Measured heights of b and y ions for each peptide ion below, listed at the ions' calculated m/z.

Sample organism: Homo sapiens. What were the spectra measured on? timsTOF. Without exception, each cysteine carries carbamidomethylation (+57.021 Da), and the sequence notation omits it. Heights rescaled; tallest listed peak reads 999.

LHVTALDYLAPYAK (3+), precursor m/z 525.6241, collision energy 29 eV
350.219 697 b3
381.213 380 y3
451.266 302 b4
478.266 795 y4
522.303 619 b5
527.284 774 y9++
549.303 710 y5
635.388 907 b6
662.387 724 y6
750.414 999 b7
825.451 401 y7
913.478 359 b8
940.477 63 y8
1026.562 331 b9

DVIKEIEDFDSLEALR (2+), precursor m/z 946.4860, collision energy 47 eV
328.187 886 b3
359.240 634 y3
488.283 460 y4
585.324 495 b5
601.367 565 y5
688.399 469 y6
698.408 487 b6
803.426 400 y7
950.494 321 y8
1065.521 599 y9
1089.546 999 b9
1194.564 295 y10
1307.648 217 y11
1436.690 478 y12

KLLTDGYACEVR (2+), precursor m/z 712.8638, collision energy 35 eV
242.186 999 b2
355.270 839 b3
403.230 619 y3
456.318 629 b4
563.261 969 y4
571.345 719 b5
628.366 799 b6
634.298 500 y5
791.430 719 b7
797.361 609 y6
854.383 539 y7
862.467 410 b8
969.409 350 y8
1022.498 240 b9
1070.457 500 y9
1151.540 210 b10
1183.541 559 y10
1296.625 500 y11

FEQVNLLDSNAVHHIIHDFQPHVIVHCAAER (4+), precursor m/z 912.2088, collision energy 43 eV
277.118 128 b2
304.162 256 y2
405.177 999 b3
446.236 325 y4
504.245 157 b4
618.288 305 b5
644.833 344 y11++
731.372 354 b6
743.325 384 y6
782.396 428 y13++
839.910 537 y14++
842.394 261 y7
844.456 103 b7
908.439 851 y15++
955.478 512 y8
964.981 197 y16++
984.508 226 b17++
1021.523 625 y17++
1042.021 256 b18++
1054.546 217 y9
1090.052 379 y18++
1191.605 453 y10
1243.635 162 y21++
1288.658 221 y11
1401.686 374 y24++
1467.723 241 b13
1563.785 64 y13

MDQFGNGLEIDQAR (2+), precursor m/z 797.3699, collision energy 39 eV
374.215 528 y3
375.133 753 b3
489.242 999 y4
522.202 359 b4
602.326 366 y5
731.368 859 y6
844.452 584 y7
901.474 394 y8
992.414 380 b9

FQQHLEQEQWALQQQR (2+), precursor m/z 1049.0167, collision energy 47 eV
654.336 801 b5
672.379 999 y5
911.437 564 b7
929.495 643 y7
1040.480 870 b8
1186.596 178 y9
1314.655 406 y10

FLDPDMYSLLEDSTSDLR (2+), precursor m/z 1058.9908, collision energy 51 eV
376.187 955 b3
490.262 549 y4
588.266 659 b5
678.342 823 y6
719.307 121 b6
793.369 692 y7
882.370 999 b7
922.411 417 y8
969.402 582 b8
1035.495 637 y9
1082.486 505 b9
1148.579 450 y10
1235.611 99 y11

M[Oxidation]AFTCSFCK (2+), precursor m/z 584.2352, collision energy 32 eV
219.080 595 b2
307.143 400 y2
454.212 155 y3
467.196 318 b4
541.244 285 y4
701.275 241 y5
802.322 999 y6
949.391 599 y7
1020.428 220 y8